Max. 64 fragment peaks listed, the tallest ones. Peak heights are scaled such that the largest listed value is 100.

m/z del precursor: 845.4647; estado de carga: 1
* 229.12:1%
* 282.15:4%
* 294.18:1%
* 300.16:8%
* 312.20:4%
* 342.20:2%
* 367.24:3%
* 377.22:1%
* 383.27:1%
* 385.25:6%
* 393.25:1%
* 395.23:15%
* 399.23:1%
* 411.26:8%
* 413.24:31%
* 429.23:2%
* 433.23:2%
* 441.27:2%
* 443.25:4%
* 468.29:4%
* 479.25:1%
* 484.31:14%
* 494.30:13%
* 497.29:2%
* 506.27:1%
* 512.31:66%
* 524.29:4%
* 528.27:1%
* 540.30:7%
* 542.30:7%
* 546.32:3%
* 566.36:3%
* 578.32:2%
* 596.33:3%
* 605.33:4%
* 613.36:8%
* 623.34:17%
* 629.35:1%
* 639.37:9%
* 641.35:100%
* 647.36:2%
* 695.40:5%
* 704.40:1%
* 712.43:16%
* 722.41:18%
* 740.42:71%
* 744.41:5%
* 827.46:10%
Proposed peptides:
- TPTLVEVS	confident
PTMs: none
Elemental formula: C37H64N8O14
Theoretical neutral mass: 844.4542 Da
Share of listed intensity explained: 90%
Cleavages seen: 7 of 7
Observed mass: 844.457 Da
Fragment matches:
m/z 433.23: y4
m/z 546.32: y5
m/z 647.36: y6
m/z 744.41: y7
m/z 300.16: b3
m/z 413.24: b4
m/z 512.31: b5
m/z 641.35: b6
m/z 740.42: b7
m/z 629.35: y6-H2O
m/z 395.23: b4-H2O
m/z 494.30: b5-H2O
m/z 623.34: b6-H2O
m/z 722.41: b7-H2O
m/z 385.25: a4
m/z 484.31: a5
m/z 613.36: a6
m/z 712.43: a7
m/z 827.46: parent-H2O
m/z 229.12: int(VE)
m/z 294.18: int(PTL-H2O)
m/z 312.20: int(PTL)
m/z 342.20: int(LVE)
m/z 411.26: int(PTLV)
m/z 441.27: int(LVEV)
m/z 443.25: int(TLVE)
m/z 540.30: int(PTLVE)
m/z 639.37: int(PTLVEV)

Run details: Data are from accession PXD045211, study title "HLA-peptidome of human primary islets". Biological source: Homo sapiens. Recorded for this sample: material: pancreatic islets; clinical group: non-diabetic donor; treatment: none (untreated); extract: HLA class I-bound peptides (W6/32 immunoprecipitation). Measurement was carried out with no protease digestion. Instrument of acquisition: timsTOF SCP.